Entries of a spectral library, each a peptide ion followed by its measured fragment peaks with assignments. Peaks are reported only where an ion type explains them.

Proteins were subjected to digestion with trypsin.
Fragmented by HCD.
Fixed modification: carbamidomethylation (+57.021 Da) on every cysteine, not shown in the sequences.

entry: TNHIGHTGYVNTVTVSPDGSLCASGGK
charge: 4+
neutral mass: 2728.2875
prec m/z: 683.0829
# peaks
201.124/0.301 <int TV>
213.087/0.234 <int PD>
216.098/0.176 <b2+>
261.156/0.156 <y3+>
270.109/0.094 <int PDG>
348.188/0.249 <y4+>
353.157/0.305 <b3+>
419.227/0.207 <y5+>
466.242/0.107 <b4+>
491.231/0.267 <b9++>
515.733/0.103 <y11-H2O++>
524.742/0.621 <y11++>
531.758/0.110 <b10-H2O++>
540.766/0.310 <b10++>
568.257/0.191 <y12++>
579.257/0.492 <y6+>
597.787/0.622 <b11++>
632.331/0.128 <a6+>
639.306/0.724 <b12-H2O++>
648.311/0.595 <b12++>
660.327/0.130 <b6+>
688.839/0.188 <b13-H2O++>
692.342/0.237 <y7+>
697.846/0.124 <b13++>
739.364/0.578 <b14-H2O++>
748.368/0.173 <b14++>
779.370/0.114 <y8+>
836.393/0.543 <y9+>
951.423/0.544 <y10+>
981.458/0.186 <b9+>
1030.474/0.120 <y11-H2O+>
1048.474/1.000 <y11+>
1080.531/0.222 <b10+>
1135.498/0.260 <y12+>
Confidence: secure, 99%

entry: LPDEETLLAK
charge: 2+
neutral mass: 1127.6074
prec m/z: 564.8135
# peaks
84.045/0.146 <imm. E-H2O>
84.082/0.157 <imm. K-NH3>
86.097/1.000 <imm. L/I>
102.055/0.115 <imm. E>
129.103/0.214 <y1-H2O+>
130.087/0.149 <y1-NH3+>
147.113/0.249 <y1+>
183.150/0.128 <a2+>
185.092/0.122 <int PD-CO>
200.140/0.078 <y2-H2O+>
201.124/0.037 <y2-NH3+>
211.144/0.069 <b2+>
213.087/0.230 <int PD>
218.150/0.199 <y2+>
245.076/0.038 <int DE>
326.172/0.032 <b3+>
331.235/0.105 <y3+>
342.129/0.118 <int PDE>
444.316/0.045 <y4+>
451.230/0.092 <y8-NH3++>
455.212/0.034 <b4+>
471.171/0.109 <int PDEE>
475.167/0.039 <int DEET>
499.266/0.058 <y9-H2O++>
508.270/0.790 <y9++>
545.368/0.076 <y5+>
572.220/0.052 <int PDEET>
667.295/0.091 <b6-H2O+>
674.408/0.070 <y6+>
685.307/0.098 <b6+>
780.377/0.033 <b7-H2O+>
798.395/0.045 <b7+>
803.450/0.159 <y7+>
918.478/0.347 <y8+>
1015.531/0.146 <y9+>
Confidence: secure, 99%

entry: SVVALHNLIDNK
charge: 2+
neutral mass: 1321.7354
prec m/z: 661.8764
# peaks
110.072/0.337 <imm. H>
129.103/0.873 <y1-H2O+>
130.087/0.303 <y1-NH3+>
143.118/0.087 <int VA-CO>
147.113/0.413 <y1+>
159.113/1.000 <a2+>
169.097/0.208 <b2-H2O+>
171.113/0.133 <int VA>
187.108/0.855 <b2+>
244.130/0.166 <y2-NH3+>
251.150/0.088 <int LH>
252.109/0.143 <int HN>
261.156/0.549 <y2+>
286.176/0.446 <b3+>
357.213/0.306 <b4+>
376.183/0.241 <y3+>
427.231/0.150 <y7++>
436.230/0.089 <int ALHN>
478.279/0.126 <int LHNL>
489.266/0.095 <y4+>
568.824/0.228 <y10++>
607.357/0.090 <b6+>
716.394/0.178 <y6+>
721.400/0.151 <b7+>
834.488/0.149 <b8+>
853.452/0.311 <y7+>
966.536/0.150 <y8+>
1037.578/0.234 <y9+>
1062.589/0.145 <b10+>
1136.648/0.115 <y10+>
Confidence: secure, 99%

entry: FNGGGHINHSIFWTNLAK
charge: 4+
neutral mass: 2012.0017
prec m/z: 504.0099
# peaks
147.113/0.592 <y1+>
159.092/1.000 <imm. W>
200.140/0.255 <y2-H2O+>
201.124/0.358 <y2-NH3+>
218.150/0.467 <y2+>
245.093/0.217 <b2-NH3+>
252.109/0.144 <int GGH>
262.119/0.209 <b2+>
329.183/0.344 <int TNL>
331.235/0.231 <y3+>
402.176/0.143 <int WTN>
445.278/0.325 <y4+>
459.205/0.142 <b9-NH3++>
502.228/0.284 <b10-H2O++>
511.233/0.327 <b10++>
546.326/0.832 <y5+>
559.267/0.173 <b11-NH3++>
732.407/0.705 <y6+>
879.476/0.694 <y7+>
Confidence: secure, 99%